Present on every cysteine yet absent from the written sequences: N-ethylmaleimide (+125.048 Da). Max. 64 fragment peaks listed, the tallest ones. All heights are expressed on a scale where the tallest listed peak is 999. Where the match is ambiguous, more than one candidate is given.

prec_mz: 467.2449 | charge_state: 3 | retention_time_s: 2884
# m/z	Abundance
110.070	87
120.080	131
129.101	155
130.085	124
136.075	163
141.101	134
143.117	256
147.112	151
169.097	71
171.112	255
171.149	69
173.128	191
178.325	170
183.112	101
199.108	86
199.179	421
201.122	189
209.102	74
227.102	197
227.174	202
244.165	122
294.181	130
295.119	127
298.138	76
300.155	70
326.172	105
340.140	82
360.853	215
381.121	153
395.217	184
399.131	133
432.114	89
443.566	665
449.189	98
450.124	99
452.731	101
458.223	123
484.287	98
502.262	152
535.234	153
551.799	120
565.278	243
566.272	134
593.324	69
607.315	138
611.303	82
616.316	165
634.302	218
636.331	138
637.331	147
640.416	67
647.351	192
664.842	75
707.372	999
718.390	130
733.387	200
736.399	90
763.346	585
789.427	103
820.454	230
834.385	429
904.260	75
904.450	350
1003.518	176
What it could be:
1) APEVVDAAYHSLK (0.99)
Modifications: none
Elemental formula: C63H98N16O20
Matched intensity: 33%
Bond coverage: 10 of 12
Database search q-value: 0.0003
Neutral mass: 1398.713 Da
Assignments:
y1	147.112
y4	484.287
y5	647.351
y6	718.390
y7	789.427
y7^2+	395.217
y8	904.450
y8^2+	452.731
y9	1003.518
y9^2+	502.262
y10^2+	551.799
y11^2+	616.316
y12^2+	664.842
y12^3+	443.566
b2	169.097
b3	298.138
b6	611.303
y1-H2O	129.101
y1-NH3	130.085
y11-H2O^2+	607.315
a2	141.101
internal-PEV	326.172
immonium H	110.070
immonium Y	136.075

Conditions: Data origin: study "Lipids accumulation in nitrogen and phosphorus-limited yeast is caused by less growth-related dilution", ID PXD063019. The study covers Yarrowia lipolytica and Rhodotorula toruloides. Experimental condition: strain: IFO0880; material: cells; method: label-free data-dependent acquisition, Orbitrap Fusion Lumos. The peptides result from digestion with trypsin. Peptides were fragmented with HCD.